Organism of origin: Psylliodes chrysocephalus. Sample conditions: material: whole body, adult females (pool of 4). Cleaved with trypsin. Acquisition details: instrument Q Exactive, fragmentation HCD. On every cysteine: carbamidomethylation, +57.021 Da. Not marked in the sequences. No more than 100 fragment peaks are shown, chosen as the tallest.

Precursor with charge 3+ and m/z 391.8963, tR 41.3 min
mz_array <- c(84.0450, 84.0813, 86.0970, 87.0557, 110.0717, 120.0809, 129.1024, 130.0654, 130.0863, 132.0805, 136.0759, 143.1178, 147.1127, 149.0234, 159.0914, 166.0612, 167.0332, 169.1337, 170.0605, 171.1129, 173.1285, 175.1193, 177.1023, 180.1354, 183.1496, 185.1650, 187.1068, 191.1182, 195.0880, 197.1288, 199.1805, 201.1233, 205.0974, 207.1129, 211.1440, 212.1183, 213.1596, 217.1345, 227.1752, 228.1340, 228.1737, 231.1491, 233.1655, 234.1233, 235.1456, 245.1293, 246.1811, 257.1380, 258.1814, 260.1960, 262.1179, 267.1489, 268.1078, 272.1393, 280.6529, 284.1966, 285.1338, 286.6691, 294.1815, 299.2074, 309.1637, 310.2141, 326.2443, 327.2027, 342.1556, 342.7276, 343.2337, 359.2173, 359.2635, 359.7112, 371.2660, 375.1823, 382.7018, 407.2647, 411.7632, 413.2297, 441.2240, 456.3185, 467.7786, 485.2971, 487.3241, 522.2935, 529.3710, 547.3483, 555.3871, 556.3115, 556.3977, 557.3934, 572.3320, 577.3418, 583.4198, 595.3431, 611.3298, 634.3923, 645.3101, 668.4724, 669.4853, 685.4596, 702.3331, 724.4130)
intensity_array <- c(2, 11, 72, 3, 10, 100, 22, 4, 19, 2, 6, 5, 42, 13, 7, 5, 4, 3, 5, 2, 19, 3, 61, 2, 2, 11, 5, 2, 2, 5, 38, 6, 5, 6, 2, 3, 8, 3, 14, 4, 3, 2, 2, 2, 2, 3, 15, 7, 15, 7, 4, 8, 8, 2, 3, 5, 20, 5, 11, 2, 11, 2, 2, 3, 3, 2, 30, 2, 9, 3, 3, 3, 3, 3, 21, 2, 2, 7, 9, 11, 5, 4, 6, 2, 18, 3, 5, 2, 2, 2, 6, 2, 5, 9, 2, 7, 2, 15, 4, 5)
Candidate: GFFHGVGIIVK
Reliability: confident
Chemical formula: C58H88N14O12 | Share of listed intensity explained: 64% | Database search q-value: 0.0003 | Protein match: Citrate transport protein (PSYICH_LOCUS4756, A0A9P0CRV4) | Observed mass: 1172.667 Da
Assignments:
84.08: imm(K-NH3)
86.10: imm(L/I)
110.07: imm(H)
120.08: imm(F)
129.10: y(1)-H2O
130.09: y(1)-NH3
143.12: internal GI-CO
147.11: y(1)
171.11: internal GI
177.10: a(2)
180.14: y(3)(2+)
185.17: internal IV-CO
195.09: internal HG
199.18: internal II-CO
205.10: b(2)
213.16: internal IV
227.18: internal II
246.18: y(2)
257.14: internal FH-CO
284.20: internal GII
285.13: internal FH
326.24: internal IIV
327.20: internal GVGI
342.16: internal FHG
343.23: y(7)(2+)
359.26: y(3)
411.76: y(8)(2+)
441.22: internal FHGV
485.30: y(9)(2+)
529.37: y(5)
645.31: b(6)
685.46: y(7)
702.33: b(7)